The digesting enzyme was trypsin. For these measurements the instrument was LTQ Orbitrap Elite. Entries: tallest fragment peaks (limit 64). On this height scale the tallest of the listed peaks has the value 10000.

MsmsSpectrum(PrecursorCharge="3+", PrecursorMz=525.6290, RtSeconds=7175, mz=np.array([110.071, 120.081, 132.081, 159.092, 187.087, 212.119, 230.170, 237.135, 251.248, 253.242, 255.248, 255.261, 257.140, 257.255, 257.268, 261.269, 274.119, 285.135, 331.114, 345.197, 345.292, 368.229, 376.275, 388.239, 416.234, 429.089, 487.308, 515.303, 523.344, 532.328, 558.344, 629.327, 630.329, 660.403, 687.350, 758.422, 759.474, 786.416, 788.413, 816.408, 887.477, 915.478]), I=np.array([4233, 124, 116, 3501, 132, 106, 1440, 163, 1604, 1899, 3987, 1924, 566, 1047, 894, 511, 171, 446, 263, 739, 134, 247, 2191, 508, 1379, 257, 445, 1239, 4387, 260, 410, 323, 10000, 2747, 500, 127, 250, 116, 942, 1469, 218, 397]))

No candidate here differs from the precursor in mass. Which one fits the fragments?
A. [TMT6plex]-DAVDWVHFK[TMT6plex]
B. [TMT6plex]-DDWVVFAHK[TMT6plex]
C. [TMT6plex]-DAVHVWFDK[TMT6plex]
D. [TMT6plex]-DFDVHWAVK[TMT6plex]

Answer: A, [TMT6plex]-DAVDWVHFK[TMT6plex]. Number of matched b and y ions: 10 for A, 2 for B, 4 for C and 2 for D.

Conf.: 99%
Peak assignments: 376.275 [y1]; 523.344 [y2]; 660.403 [y3]; 759.474 [y4]; 345.197 [b1]; 416.234 [b2]; 515.303 [b3]; 630.329 [b4]; 816.408 [b5]; 915.478 [b6]; 388.239 [a2]; 487.308 [a3]; 788.413 [a5]; 887.477 [a6]; 237.135 [VH internal]; 257.140 [HF-CO internal]; 285.135 [HF internal]; 110.071 [immonium H]; 120.081 [immonium F]; 159.092 [immonium W]; 230.170 [cleaved tag]